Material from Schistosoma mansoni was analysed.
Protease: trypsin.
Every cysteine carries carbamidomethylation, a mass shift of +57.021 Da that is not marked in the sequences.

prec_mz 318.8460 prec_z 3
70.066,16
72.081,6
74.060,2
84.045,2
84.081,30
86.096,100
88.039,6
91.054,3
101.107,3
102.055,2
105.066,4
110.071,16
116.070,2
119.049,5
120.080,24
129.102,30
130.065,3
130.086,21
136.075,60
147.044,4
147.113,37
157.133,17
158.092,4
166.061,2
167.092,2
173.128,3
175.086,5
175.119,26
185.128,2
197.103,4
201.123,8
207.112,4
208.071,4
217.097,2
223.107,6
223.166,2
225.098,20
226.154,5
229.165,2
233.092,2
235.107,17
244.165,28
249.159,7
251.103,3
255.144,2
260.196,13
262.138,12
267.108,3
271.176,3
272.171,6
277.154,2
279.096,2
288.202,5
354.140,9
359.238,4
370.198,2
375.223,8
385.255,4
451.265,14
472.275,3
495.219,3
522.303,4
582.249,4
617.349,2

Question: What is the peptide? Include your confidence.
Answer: {"LSHELDLK": 0.99}

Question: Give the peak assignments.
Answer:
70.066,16 [unassigned]
72.081,6 [unassigned]
74.060,2 [y1^2]
84.045,2 [immonium E-18]
84.081,30 [immonium K-17]
86.096,100 [immonium L/I]
88.039,6 [immonium D]
91.054,3 [unassigned]
101.107,3 [immonium K]
102.055,2 [immonium E]
105.066,4 [unassigned]
110.071,16 [immonium H]
116.070,2 [unassigned]
119.049,5 [unassigned]
120.080,24 [unassigned]
129.102,30 [y1-18]
130.065,3 [unassigned]
130.086,21 [y1-17]
136.075,60 [unassigned]
147.044,4 [unassigned]
147.113,37 [y1]
157.133,17 [unassigned]
158.092,4 [unassigned]
166.061,2 [unassigned]
167.092,2 [unassigned]
173.128,3 [a2]
175.086,5 [unassigned]
175.119,26 [unassigned]
185.128,2 [unassigned]
197.103,4 [unassigned]
201.123,8 [b2]
207.112,4 [unassigned]
208.071,4 [unassigned]
217.097,2 [unassigned]
223.107,6 [unassigned]
223.166,2 [unassigned]
225.098,20 [unassigned]
226.154,5 [unassigned]
229.165,2 [unassigned]
233.092,2 [unassigned]
235.107,17 [unassigned]
244.165,28 [unassigned]
249.159,7 [unassigned]
251.103,3 [unassigned]
255.144,2 [unassigned]
260.196,13 [y2]
262.138,12 [unassigned]
267.108,3 [unassigned]
271.176,3 [unassigned]
272.171,6 [unassigned]
277.154,2 [unassigned]
279.096,2 [unassigned]
288.202,5 [unassigned]
354.140,9 [internal-SHE]
359.238,4 [unassigned]
370.198,2 [unassigned]
375.223,8 [y3]
385.255,4 [unassigned]
451.265,14 [unassigned]
472.275,3 [unassigned]
495.219,3 [internal-HELD]
522.303,4 [unassigned]
582.249,4 [unassigned]
617.349,2 [y5]

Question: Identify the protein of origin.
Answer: Tropomyosin, putative (G4M1N6), residues 21 to 28.

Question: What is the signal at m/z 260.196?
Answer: The ion y2 accounts for m/z 260.196: the last 2 residues (LK), charge 1+.

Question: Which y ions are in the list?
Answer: y1, y2, y3 and y5.